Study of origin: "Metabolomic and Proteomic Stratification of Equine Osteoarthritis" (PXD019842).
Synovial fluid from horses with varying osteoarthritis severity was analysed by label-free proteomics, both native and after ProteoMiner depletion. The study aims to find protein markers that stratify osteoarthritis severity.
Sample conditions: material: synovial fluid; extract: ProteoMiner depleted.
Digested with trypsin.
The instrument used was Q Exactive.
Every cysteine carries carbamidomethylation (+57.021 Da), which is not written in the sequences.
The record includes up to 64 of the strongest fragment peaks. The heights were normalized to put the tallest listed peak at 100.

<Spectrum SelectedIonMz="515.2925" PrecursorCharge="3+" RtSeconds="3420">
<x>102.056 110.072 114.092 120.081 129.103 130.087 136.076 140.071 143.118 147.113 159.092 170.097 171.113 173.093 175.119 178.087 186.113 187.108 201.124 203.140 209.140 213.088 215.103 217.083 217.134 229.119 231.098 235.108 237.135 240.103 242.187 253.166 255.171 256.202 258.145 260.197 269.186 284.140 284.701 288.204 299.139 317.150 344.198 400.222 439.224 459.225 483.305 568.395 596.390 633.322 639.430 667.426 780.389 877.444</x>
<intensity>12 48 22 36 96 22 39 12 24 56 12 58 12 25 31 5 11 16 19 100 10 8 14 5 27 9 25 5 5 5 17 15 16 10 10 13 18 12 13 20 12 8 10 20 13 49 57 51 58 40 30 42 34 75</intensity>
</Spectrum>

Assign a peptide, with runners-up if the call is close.
LRVNLAPFSEELR, 99%

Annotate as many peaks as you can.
[(175.119, "y1"), (288.204, "y2"), (633.322, "y5"), (780.389, "y6"), (877.444, "y7"), (439.224, "y7(2+)"), (483.305, "b4"), (596.390, "b5"), (667.426, "b6"), (400.222, "y3-NH3"), (253.166, "b2-NH3"), (568.395, "a5"), (639.430, "a6"), (102.056, "immonium E"), (120.081, "immonium F")]

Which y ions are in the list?
y1, y2, y5, y6 and y7.

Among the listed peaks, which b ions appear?
b4, b5 and b6.

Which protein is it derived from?
Apolipoprotein A-I (APOA1, A0A9L0RR06), residues 167 to 179.